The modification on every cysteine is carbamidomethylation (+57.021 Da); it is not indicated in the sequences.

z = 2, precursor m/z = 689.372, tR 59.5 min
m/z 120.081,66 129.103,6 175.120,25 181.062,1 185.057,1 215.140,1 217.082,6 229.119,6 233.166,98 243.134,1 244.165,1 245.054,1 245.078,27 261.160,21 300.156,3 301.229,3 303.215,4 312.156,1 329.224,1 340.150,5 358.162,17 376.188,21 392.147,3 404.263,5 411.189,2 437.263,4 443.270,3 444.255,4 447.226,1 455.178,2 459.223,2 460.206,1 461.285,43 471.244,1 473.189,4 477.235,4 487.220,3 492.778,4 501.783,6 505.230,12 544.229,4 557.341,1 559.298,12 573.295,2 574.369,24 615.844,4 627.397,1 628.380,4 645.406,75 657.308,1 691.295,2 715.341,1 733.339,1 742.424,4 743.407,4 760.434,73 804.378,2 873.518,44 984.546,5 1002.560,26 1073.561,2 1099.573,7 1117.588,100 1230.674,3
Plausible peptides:
1. FIDEIDAIGTKR (about even)
2. FIDELDAIGTKR (about even)
Measured neutral mass: 1376.729 Da
Annotation (top candidate):
120.081	immonium F
175.120	y(1)+
215.140	int EI-CO
217.082	int DE-CO
229.119	int ID
233.166	a(2)+
243.134	int EI
245.078	int DE
261.160	b(2)+
300.156	int IDA
303.215	y(2)+
340.150	int IDE-H2O
358.162	int IDE
376.188	b(3)+
404.263	y(3)+
437.263	y(8)++
443.270	y(4)-H2O+
444.255	y(4)-NH3+
461.285	y(4)+
471.244	int IDEI
473.189	int DEID
477.235	a(4)+
487.220	b(4)-H2O+
492.778	y(9)-H2O++
501.783	y(9)++
505.230	b(4)+
557.341	y(5)-NH3+
559.298	y(10)++
574.369	y(5)+
615.844	y(11)++
627.397	y(6)-H2O+
628.380	y(6)-NH3+
645.406	y(6)+
733.339	b(6)+
742.424	y(7)-H2O+
743.407	y(7)-NH3+
760.434	y(7)+
804.378	b(7)+
873.518	y(8)+
984.546	y(9)-H2O+
1002.560	y(9)+
1099.573	y(10)-H2O+
1117.588	y(10)+
1230.674	y(11)+

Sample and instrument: The sample material stems from Homo sapiens. Fragmented using HCD.